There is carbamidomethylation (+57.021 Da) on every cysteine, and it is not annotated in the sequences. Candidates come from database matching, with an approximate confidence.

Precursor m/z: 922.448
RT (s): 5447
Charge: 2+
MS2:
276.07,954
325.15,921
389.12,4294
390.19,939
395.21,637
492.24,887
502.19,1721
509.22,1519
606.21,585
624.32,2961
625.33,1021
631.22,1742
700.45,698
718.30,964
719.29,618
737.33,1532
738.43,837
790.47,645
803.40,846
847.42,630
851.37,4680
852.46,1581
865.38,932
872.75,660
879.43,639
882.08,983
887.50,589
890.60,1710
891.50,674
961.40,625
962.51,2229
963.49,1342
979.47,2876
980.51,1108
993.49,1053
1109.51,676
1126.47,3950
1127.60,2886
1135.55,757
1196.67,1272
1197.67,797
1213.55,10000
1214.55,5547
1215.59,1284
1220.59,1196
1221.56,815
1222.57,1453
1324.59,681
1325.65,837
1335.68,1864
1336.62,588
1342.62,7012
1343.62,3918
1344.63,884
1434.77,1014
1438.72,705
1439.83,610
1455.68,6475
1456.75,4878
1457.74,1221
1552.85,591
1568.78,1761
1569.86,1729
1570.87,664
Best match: M(+15.99)QILESFQNLDNTFK [0.99]
Mods: oxidation on M1
Chemical formula: C81H126N20O27S
Bonds covered: 11 of 14
Protein match: ATP synthase gamma chain (mhp480, Q600H5)
Protein positions: 128-142
Protein's organism: Mesomycoplasma hyopneumoniae
Order not shown by the fragments: M1-Q2, T13-K15
Ion assignments: {"y3": 395.21, "y4": 509.22, "y5": 624.32, "y6": 737.33, "y7": 851.37, "y8": 979.47, "y9": 1126.47, "y10": 1213.55, "y11": 1342.62, "y12": 1455.68, "y13": 1568.78, "b2": 276.07, "b3": 389.12, "b4": 502.19, "b5": 631.22, "b6": 718.30, "b7": 865.38, "b8": 993.49, "b10": 1220.59, "b11": 1335.68, "y4-NH3": 492.24, "y5-H2O": 606.21, "y8-H2O": 961.40, "y8-NH3": 962.51, "y9-NH3": 1109.51, "y11-H2O": 1324.59, "y11-NH3": 1325.65, "y12-NH3": 1438.72, "b6-H2O": 700.45, "b7-H2O": 847.42, "b3 13C": 390.19, "y5 13C": 625.33, "y6 13C": 738.43, "y7 13C": 852.46, "y8-NH3 13C": 963.49, "y8 13C": 980.51, "y9 13C": 1127.60, "y10 13C": 1214.55, "b10 13C": 1221.56, "b11 13C": 1336.62, "y11 13C": 1343.62, "y12-NH3 13C": 1439.83, "y12 13C": 1456.75, "y13 13C": 1569.86}

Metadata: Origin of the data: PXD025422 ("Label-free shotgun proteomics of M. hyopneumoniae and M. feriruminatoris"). Species in the dataset: Mesomycoplasma hyopneumoniae 232 and Mycoplasma feriruminatoris. Whole-proteome label-free shotgun comparison of a slow-growing mycoplasma (M. hyopneumoniae) and a fast-growing one (M. feriruminatoris) to study proteome features linked to growth rate. Cells of each species were grown in their own medium, lysed with urea or SDS buffer, with two biological replicates per condition and species. Sample details: strain: 232; material: cells; medium: Hayflick medium without glucose with 0.5% sodium pyruvate; time: 48 h growth. Digestion: trypsin. The instrument in this experiment was LTQ Orbitrap Velos; ions were fragmented by CID. Fragment masses are of low resolution, good to about 0.5 m/z.